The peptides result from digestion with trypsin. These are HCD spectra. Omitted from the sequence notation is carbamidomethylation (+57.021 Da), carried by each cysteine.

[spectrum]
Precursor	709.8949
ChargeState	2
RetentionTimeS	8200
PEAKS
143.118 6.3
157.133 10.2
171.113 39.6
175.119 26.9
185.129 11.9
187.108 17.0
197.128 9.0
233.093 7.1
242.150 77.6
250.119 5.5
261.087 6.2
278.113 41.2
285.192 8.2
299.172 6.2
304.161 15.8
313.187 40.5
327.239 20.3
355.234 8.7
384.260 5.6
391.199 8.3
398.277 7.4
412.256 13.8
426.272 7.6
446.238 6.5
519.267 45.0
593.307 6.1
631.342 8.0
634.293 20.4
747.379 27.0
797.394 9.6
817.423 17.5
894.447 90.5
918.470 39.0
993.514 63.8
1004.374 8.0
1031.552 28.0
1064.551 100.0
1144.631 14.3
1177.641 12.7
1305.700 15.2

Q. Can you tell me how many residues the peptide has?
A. It has 13 residues.

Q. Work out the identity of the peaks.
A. y1 +R 175.119; y4 +SWA 519.267; y5 +D 634.293; y6 +L 747.379; y7 +F 894.447; y8 +V 993.514; y9 +A 1064.551; y10 +I 1177.641; y12 +GA 1305.700; b2 +IG 171.113; b3 +A 242.150; b4 +I 355.234; b5 +A 426.272; a2 143.118; a4 327.239; a5 398.277; int. AI-CO 157.133; int. AI 185.129; int. GAIA 313.187

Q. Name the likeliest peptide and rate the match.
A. IGAIAVFLDSWAR (prob. 99%)

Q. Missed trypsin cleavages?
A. Zero.

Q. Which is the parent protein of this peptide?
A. AMP-ligase (B9G79_03625, A0A1Z3N5G0, Bdellovibrio bacteriovorus), residues 338 to 350; the same sequence is also encoded elsewhere (other genes: 3).

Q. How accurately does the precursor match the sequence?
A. The error is +2.4 ppm relative to the theoretical m/z of 709.8932.

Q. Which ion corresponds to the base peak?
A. m/z 1064.551 is y9: the last 9 residues (AVFLDSWAR), charge 1+.